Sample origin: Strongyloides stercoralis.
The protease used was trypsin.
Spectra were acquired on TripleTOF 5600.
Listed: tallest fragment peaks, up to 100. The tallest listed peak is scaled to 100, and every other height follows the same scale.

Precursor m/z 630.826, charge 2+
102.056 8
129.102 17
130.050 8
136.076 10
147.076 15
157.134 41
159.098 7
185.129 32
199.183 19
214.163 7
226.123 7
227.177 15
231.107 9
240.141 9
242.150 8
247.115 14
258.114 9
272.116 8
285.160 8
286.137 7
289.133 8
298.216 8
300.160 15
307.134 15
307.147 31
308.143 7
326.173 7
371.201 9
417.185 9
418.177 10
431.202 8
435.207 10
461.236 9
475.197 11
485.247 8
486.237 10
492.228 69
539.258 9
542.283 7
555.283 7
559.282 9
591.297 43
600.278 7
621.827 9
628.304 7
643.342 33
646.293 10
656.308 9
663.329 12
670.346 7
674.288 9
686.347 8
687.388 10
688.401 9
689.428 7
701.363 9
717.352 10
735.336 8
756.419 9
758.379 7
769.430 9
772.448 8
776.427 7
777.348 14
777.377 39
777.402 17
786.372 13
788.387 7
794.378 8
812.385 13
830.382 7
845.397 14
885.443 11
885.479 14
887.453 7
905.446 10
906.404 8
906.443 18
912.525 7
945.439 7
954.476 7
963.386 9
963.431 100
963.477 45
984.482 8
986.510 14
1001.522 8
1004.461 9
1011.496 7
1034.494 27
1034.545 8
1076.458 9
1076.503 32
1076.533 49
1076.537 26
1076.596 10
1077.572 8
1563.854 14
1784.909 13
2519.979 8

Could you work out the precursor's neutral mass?
Mass (neutral) 1259.637 Da, computed as (m/z − 1.00728) × 2.

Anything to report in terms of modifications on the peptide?
Yes, it carries carbamidomethylation on C10.

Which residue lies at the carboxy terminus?
K, lysine.

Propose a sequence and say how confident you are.
  AILGEWVGQC[+57.0215]K [99%]

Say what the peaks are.
y2 307.15
y3 435.21
y4 492.23
y5 591.30
y6 777.38
y7 906.40
y8 963.43
y9 1076.53
b2 185.13
b3 298.22
b6 670.35
b7 769.43
y1-H2O 129.10
y2-H2O 289.13
y3-NH3 418.18
y4-NH3 475.20
y8-H2O 945.44
a2 157.13
precursor-H2O^2 621.83
internal-VGQ 285.16
internal-LGE 300.16
internal-LGEW 486.24
immonium E 102.06

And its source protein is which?
40S ribosomal protein S12 (A0A0K0DVG2), residues 87 to 97.

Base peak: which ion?
m/z 963.431 is identified as y8, representing the last 8 residues (GEWVGQCK), charge 1+.